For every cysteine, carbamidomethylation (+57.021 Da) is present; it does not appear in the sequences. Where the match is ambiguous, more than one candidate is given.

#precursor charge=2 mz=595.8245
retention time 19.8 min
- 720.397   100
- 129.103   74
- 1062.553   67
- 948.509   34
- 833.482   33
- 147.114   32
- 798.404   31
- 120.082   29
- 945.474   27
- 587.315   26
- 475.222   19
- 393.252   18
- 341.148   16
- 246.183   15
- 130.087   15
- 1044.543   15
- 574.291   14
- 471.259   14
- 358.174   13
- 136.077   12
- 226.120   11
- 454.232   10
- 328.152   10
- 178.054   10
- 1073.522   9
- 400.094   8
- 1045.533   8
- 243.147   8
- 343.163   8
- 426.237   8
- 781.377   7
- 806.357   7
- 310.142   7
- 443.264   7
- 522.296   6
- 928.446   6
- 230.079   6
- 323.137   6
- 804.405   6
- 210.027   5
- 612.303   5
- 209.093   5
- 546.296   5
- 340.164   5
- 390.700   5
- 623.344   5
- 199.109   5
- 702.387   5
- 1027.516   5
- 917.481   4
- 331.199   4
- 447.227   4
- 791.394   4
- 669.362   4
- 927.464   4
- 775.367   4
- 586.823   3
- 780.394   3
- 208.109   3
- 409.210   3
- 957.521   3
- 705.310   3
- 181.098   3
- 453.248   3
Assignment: KNDLPTEFVK 99%
Modified residues: none; Formula: C54H87N13O17; Calculated mass: 1189.6343 Da; Cleavages seen: 9 of 9; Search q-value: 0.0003; Protein: Putative cytochrome c (CII) (cyt_C2, Q1PZB6); Taxon: Kuenenia stuttgartiensis; Neutral mass: 1189.634 Da; Peptide ends: one end was not made by the enzyme; Residues whose order the peaks leave open: none
Peak assignments: 120.082 F immonium; 129.103 y1-H2O; 130.087 y1-NH3; 147.114 y1; 181.098 int(PT-H2O); 199.109 int(PT); 226.120 b2-NH3; 230.079 int(ND); 243.147 b2; 246.183 y2; 310.142 int(PTE-H2O); 328.152 int(PTE); 340.164 b3-H2O; 341.148 b3-NH3; 343.163 int(NDL); 358.174 b3; 390.700 b7-H2O(2+); 393.252 y3; 443.264 a4; 453.248 b4-H2O; 454.232 b4-NH3; 471.259 b4; 475.222 int(PTEF); 522.296 y4; 574.291 int(PTEFV); 586.823 precursor-H2O(2+); 587.315 precursor-NH3(2+); 623.344 y5; 669.362 b6; 702.387 y6-H2O; 720.397 y6; 780.394 b7-H2O; 781.377 b7-NH3; 798.404 b7; 833.482 y7; 917.481 a8; 927.464 b8-H2O; 928.446 b8-NH3; 945.474 b8; 948.509 y8; 1027.516 b9-NH3; 1044.543 b9; 1045.533 y9-NH3; 1062.553 y9

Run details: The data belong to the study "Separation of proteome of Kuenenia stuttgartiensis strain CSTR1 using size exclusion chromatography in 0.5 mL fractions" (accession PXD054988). Source species: Candidatus Kuenenia stuttgartensis. The sample: run type: fraction series; strain: CSTR1; material: cell extract; extract: size exclusion fraction F3 (0.5 mL); fraction: F3. The digestion used trypsin. Measured on Orbitrap Fusion (HCD).